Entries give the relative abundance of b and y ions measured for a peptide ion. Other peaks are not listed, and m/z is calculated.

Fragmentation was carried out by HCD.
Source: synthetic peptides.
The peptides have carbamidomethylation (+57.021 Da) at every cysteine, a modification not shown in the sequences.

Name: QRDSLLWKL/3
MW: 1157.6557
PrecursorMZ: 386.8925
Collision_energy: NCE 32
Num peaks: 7
132.102 9 y1+
260.197 66 y2+
400.194 24 b3+
446.276 36 y3+
487.226 100 b4+
559.360 12 y4+
600.310 53 b5+

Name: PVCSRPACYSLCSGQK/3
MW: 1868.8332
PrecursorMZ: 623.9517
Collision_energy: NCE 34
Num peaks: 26
147.113 25 y1+
197.128 22 b2+
275.171 11 y2+
332.193 10 y3+
357.159 7 b3+
419.225 12 y4+
444.191 3 b4+
464.710 5 b8++
546.242 4 b9++
579.255 16 y5+
589.758 8 b10++
600.292 5 b5+
635.781 2 y11++
646.300 3 b11++
692.340 10 y6+
713.832 3 y12++
757.348 16 y13++
768.382 2 b7+
779.372 9 y7+
837.363 100 y14++
886.897 54 y15++
928.413 4 b8+
942.435 6 y8+
1102.466 3 y9+
1270.555 5 y11+
1291.592 3 b11+

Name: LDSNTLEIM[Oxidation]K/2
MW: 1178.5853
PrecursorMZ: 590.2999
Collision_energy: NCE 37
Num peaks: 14
147.113 24 y1+
229.118 94 b2+
294.148 100 y2+
316.150 10 b3+
407.232 62 y3+
430.193 1 b4+
531.241 10 b5+
536.275 49 y4+
649.359 30 y5+
750.407 24 y6+
773.368 4 b7+
864.450 9 y7+
951.482 21 y8+
1066.509 14 y9+

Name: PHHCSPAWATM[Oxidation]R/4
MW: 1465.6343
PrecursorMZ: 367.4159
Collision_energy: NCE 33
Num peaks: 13
175.119 65 y1+
212.105 13 y3++
235.119 90 b2+
310.124 52 b5++
322.154 51 y2+
358.650 62 b6++
372.178 32 b3+
394.169 23 b7++
423.202 100 y3+
494.239 44 y4+
532.208 21 b4+
619.241 49 b5+
787.330 38 b7+

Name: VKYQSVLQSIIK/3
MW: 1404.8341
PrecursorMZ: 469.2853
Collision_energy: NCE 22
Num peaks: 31
147.113 7 y1+
228.171 4 b2+
230.660 1 y4++
260.150 1 b4++
260.197 5 y2+
294.689 4 y5++
303.666 7 b5++
351.231 25 y6++
353.200 11 b6++
373.281 3 y3+
391.234 1 b3+
400.766 2 y7++
409.742 5 b7++
444.282 1 y8++
460.313 27 y4+
473.771 2 b8++
519.293 3 b4+
573.830 1 b10++
588.372 53 y5+
589.843 4 y10++
606.325 24 b5+
630.372 1 b11++
653.890 16 y11++
701.456 100 y6+
705.393 33 b6+
800.524 6 y7+
818.477 6 b7+
887.556 5 y8+
946.536 1 b8+
1033.568 1 b9+
1146.652 1 b10+

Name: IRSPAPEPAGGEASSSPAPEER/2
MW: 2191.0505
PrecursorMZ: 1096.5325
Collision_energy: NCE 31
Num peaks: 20
175.119 60 y1+
270.192 24 b2+
304.162 100 y2+
357.224 24 b3+
525.314 23 b5+
530.257 21 y4+
698.347 34 y6+
751.410 97 b7+
785.379 19 y7+
834.379 35 y17++
918.424 34 y19++
961.940 20 y20++
1030.480 33 y10+
1162.585 38 b12+
1441.655 99 y15+
1494.718 18 b16+
1662.808 43 b18+
1667.751 34 y17+
1888.904 54 b20+
1922.873 19 y20+

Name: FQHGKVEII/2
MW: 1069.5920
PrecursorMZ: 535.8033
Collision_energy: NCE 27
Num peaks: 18
132.102 21 y1+
245.186 24 y2+
276.134 41 b2+
299.658 1 b5++
349.193 3 b6++
374.229 3 y3+
398.240 79 y7++
413.193 22 b3+
413.714 27 b7++
462.269 5 y8++
470.256 100 b8++
598.310 8 b5+
601.392 3 y5+
658.413 24 y6+
697.378 10 b6+
795.472 79 y7+
826.421 55 b7+
939.505 21 b8+

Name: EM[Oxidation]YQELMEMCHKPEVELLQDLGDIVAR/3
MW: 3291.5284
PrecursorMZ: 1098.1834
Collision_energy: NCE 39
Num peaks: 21
175.119 31 y1+
246.156 8 y2+
277.085 45 b2+
345.224 11 y3+
440.149 12 b3+
458.309 82 y4+
568.207 5 b4+
573.336 7 y5+
630.357 21 y6+
697.250 3 b5+
743.441 100 y7+
858.468 33 y8+
986.527 40 y9+
1046.546 3 y18++
1099.611 31 y10+
1212.695 25 y11+
1341.737 18 y12+
1440.806 10 y13+
1569.848 4 y14+
1666.901 82 y15+
1794.996 8 y16+

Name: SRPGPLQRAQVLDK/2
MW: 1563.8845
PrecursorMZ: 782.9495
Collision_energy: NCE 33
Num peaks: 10
147.113 7 y1+
244.140 23 b2+
262.140 6 y2+
375.224 4 y3+
584.346 3 y10++
652.383 8 b12++
661.383 17 y12++
709.897 100 b13++
739.434 6 y13++
1321.759 19 y12+

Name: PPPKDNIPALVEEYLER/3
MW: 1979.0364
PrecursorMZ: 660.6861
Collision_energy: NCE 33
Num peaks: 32
175.119 16 y1+
195.113 4 b2+
290.658 2 y4++
304.162 10 y2+
325.169 3 b6++
381.711 5 b7++
417.246 17 y3+
420.261 3 b4+
430.237 4 b8++
465.756 25 b9++
469.235 1 y7++
522.298 18 b10++
535.287 6 b5+
571.832 4 b11++
580.309 36 y4+
609.822 16 y10++
636.353 3 b12++
649.330 12 b6+
666.364 4 y11++
709.352 46 y5+
762.414 35 b7+
838.394 100 y6+
859.467 1 b8+
893.473 3 y15++
930.504 20 b9+
937.463 67 y7+
941.999 8 y16++
1043.588 16 b10+
1050.547 28 y8+
1121.584 20 y9+
1142.657 3 b11+
1218.636 32 y10+

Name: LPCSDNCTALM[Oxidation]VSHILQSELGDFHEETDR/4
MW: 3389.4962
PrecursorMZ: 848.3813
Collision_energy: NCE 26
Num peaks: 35
175.119 39 y1+
211.144 32 b2+
371.175 24 b3+
391.194 9 y3+
393.672 43 y6++
467.207 57 y7++
520.236 10 y4+
553.231 26 y9++
609.773 43 y10++
642.638 23 y16+++
649.279 31 y5+
717.810 32 y12++
781.840 13 y13++
786.338 25 y6+
791.378 35 y20+++
801.839 31 b14++
838.382 47 y14++
858.381 30 b15++
894.924 20 y15++
914.923 13 b16++
933.406 19 y7+
940.097 24 y24+++
963.453 42 y16++
978.440 12 y25+++
1006.969 34 y17++
1007.450 100 y26+++
1019.392 12 b9+
1022.468 11 b18++
1056.503 27 y18++
1060.794 72 y27+++
1072.802 35 b28+++
1086.990 30 b19++
1105.454 30 y9+
1130.021 22 y19++
1229.556 41 b22++

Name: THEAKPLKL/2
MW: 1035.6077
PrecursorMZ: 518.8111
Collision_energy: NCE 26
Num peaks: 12
239.114 88 b2+
260.197 16 y2+
368.156 22 b3+
439.194 9 b4+
453.264 100 b8++
468.287 47 y8++
470.334 15 y4+
567.289 8 b5+
598.429 7 y5+
669.466 22 y6+
777.425 22 b7+
798.508 82 y7+

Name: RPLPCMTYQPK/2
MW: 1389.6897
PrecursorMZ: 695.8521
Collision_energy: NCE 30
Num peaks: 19
147.113 9 y1+
244.166 100 y2+
254.161 3 b2+
367.245 8 b3+
372.224 3 y3+
428.712 7 b7++
510.244 2 b8++
535.287 2 y4+
574.273 4 b9++
622.799 1 b10++
624.329 3 b5+
636.335 1 y5+
755.369 6 b6+
856.417 18 b7+
1019.480 25 b8+
1024.459 4 y8+
1137.543 1 y9+
1147.539 94 b9+
1234.596 4 y10+

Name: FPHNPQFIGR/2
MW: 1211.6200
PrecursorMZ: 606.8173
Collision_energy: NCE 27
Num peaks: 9
175.119 6 y1+
382.187 5 b3+
416.227 3 y7++
484.757 100 y8++
496.230 7 b4+
533.283 21 y9++
717.404 47 y6+
831.447 26 y7+
968.506 10 y8+